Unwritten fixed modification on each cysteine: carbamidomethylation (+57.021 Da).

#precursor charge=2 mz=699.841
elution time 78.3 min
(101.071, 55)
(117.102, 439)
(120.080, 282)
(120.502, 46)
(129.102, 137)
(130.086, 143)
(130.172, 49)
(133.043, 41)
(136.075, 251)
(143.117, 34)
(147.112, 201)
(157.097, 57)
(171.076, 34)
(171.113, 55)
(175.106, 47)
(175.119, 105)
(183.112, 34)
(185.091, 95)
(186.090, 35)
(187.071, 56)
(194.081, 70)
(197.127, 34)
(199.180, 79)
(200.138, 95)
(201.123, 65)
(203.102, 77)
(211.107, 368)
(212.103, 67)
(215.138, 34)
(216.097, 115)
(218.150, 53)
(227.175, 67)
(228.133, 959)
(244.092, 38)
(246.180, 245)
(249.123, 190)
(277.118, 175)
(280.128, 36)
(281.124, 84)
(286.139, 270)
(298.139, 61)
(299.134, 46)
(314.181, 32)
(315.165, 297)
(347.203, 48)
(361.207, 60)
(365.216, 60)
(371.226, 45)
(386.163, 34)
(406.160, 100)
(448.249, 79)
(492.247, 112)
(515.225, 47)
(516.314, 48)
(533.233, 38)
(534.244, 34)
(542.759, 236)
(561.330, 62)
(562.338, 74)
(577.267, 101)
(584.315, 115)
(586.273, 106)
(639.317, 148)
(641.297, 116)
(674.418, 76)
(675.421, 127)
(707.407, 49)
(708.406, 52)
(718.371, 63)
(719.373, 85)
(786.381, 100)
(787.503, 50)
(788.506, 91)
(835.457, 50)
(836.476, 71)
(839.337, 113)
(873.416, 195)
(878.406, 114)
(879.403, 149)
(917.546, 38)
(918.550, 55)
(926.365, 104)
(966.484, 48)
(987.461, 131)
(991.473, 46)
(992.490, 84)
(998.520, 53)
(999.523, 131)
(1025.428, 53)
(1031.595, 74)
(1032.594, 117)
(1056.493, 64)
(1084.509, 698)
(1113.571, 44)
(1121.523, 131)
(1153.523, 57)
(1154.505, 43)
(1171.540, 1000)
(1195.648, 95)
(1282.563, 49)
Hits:
* VQSPNSFFMDVK	0.99
Mods: none | Molecular formula: C63H95N15O19S | Calculated mass: 1397.6649 Da | Share of listed intensity explained: 55% | Bonds covered: 10 of 11 | Protein match: 40S ribosomal protein S27 (Mp_5g09510, A0AAF6BGL9) | Position in protein: 27-38 | Peptide ends: one end was not made by the enzyme | Order not fixed by the main ion series: V1-Q2
Peak identities:
- 1171.54: y10
- 228.13: b2
- 1084.51: y9
- 211.11: b2-NH3
- 315.17: b3
- 120.08: imm F
- 246.18: y2
- 542.76: y9^2+
- 147.11: y1
- 873.42: y7
- 639.32: y5
- 130.09: y1-NH3
- 129.10: y1-H2O
- 987.46: y8
- 641.30: y11-H2O^2+
- 216.10: internal-QS
- 492.25: y4
- 586.27: y10^2+
- 577.27: y10-H2O^2+
- 786.38: y6
- 185.09: internal-SP
- 200.14: a2
- 281.12: internal-SPN-H2O
- 212.10: internal-PN
- 298.14: b3-NH3
- 361.21: y3
- 1153.52: y10-H2O
- 157.10: internal-SP-CO
- 101.07: imm Q
- 1282.56: y11-NH3
- 299.13: internal-SPN
- 1154.51: y10-NH3
- 534.24: y9-NH3^2+
- 386.16: internal-SPNS

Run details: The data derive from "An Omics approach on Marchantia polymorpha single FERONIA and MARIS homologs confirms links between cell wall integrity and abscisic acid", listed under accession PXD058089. Species sampled: Marchantia polymorpha. The sample: run type: fraction series; material: thallus with rhizoids; pooled conditions: Tak-1, Tak-2, Mpfer-1, Mpmri-1; extract: strong cation exchange fractionation; fraction: SCX fraction 6. Enzyme used for proteolysis: trypsin. Acquisition details: instrument Q Exactive Plus, fragmentation HCD.